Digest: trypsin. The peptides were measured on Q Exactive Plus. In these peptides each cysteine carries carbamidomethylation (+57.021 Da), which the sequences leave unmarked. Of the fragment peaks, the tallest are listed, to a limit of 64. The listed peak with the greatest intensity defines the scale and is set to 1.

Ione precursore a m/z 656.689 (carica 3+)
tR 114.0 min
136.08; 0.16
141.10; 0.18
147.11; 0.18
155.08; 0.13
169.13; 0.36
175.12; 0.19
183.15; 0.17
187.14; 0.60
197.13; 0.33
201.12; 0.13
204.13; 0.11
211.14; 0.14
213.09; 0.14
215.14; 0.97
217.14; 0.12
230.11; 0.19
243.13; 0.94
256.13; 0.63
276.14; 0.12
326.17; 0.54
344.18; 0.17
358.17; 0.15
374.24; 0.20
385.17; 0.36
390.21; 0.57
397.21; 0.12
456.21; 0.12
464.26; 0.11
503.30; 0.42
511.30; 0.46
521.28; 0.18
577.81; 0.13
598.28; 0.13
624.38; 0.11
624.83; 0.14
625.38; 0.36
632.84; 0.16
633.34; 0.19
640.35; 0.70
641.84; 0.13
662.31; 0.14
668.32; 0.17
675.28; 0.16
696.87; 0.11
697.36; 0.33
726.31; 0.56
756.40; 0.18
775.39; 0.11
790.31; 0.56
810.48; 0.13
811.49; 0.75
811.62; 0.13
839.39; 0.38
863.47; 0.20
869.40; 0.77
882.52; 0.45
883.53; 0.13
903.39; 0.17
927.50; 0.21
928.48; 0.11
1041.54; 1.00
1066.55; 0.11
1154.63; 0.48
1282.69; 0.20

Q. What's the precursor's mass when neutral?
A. In daltons, 1967.045, from (m/z − 1.00728) × 3.

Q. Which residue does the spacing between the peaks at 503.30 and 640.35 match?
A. For a gap of 137.05, the match is histidine (H), with residue mass 137.06.

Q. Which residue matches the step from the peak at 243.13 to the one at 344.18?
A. The two peaks differ by 101.05; this matches threonine (T), residue mass 101.05.

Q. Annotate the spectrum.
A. 1041.54 b9 | 215.14 a2 | 243.13 b2 | 640.35 y5 | 390.21 y3 | 326.17 b3-18 | 1154.63 y10 | 503.30 y4 | 697.36 y12-17^2 | 927.50 b8 | 1282.69 y11 | 863.47 y15^2 | 633.34 y11-17^2 | 230.11 internal TQ | 175.12 y1 | 521.28 y9^2 | 756.40 y13^2 | 344.18 b3 | 632.84 y11-18^2 | 358.17 internal TQQ | 641.84 y11^2 | 201.12 internal SL | 577.81 y10^2 | 696.87 y12-18^2 | 464.26 y8^2

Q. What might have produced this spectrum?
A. LETLTQQINSSLHLSQR
P(correct): 99%
Not ruled out: nothing close